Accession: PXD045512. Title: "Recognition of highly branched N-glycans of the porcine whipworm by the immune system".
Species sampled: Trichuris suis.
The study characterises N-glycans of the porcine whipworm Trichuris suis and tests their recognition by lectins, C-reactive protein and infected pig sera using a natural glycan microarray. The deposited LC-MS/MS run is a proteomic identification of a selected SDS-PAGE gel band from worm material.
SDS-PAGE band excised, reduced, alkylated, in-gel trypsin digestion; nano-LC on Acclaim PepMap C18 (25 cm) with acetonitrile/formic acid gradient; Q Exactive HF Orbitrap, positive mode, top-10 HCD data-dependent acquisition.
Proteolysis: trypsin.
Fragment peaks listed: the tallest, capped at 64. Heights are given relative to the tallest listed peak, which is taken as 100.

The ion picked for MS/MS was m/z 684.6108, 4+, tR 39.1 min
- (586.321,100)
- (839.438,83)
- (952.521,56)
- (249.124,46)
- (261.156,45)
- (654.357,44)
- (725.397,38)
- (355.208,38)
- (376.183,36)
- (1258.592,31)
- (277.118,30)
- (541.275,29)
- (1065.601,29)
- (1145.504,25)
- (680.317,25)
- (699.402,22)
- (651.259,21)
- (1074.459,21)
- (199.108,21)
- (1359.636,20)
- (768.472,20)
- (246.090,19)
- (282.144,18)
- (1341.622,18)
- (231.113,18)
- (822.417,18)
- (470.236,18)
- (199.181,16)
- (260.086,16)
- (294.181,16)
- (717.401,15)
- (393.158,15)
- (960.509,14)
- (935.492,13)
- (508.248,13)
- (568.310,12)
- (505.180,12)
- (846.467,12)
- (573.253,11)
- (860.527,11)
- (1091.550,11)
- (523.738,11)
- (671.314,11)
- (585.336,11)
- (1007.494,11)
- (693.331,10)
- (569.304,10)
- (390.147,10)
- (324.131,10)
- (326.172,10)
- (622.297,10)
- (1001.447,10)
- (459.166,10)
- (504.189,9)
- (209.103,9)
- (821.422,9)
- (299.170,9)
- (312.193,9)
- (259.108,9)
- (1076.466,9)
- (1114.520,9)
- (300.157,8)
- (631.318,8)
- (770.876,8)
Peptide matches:
1. SGDC(+57.02)VYVHGVALTPTILLNALADHAK 99%
Mods: carbamidomethylation on C4; Molecular formula: C121H195N33O37S; Theoretical neutral mass: 2734.4112 Da; Mass error: +1.0 ppm; Cleavages seen: 13 of 25; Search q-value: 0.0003; Protein's organism: Trichuris suis; Neutral mass: 2734.414 Da; Stretches of unproven order: S1-D3, C4-V10, P14-I16, H24-K26
Peaks accounted for: y8 = 839.438 | y9 = 952.521 | y6 = 654.357 | y7 = 725.397 | y3 = 355.208 | b12 = 1258.592 | y5 = 541.275 | y10 = 1065.601 | b11 = 1145.504 | b13²⁺ = 680.317 | b10 = 1074.459 | internal-TP = 199.108 | b13 = 1359.636 | internal-TPT-H2O = 282.144 | b13-H2O = 1341.622 | y8-NH3 = 822.417 | y4 = 470.236 | b3 = 260.086 | internal-LTP-H2O = 294.181 | y9-NH3 = 935.492 | b11²⁺ = 573.253 | b13-H2O²⁺ = 671.314 | internal-ADH = 324.131 | internal-HA = 209.103 | y8-H2O = 821.422 | internal-LNA = 299.170 | internal-LTP = 312.193 | internal-TPT = 300.157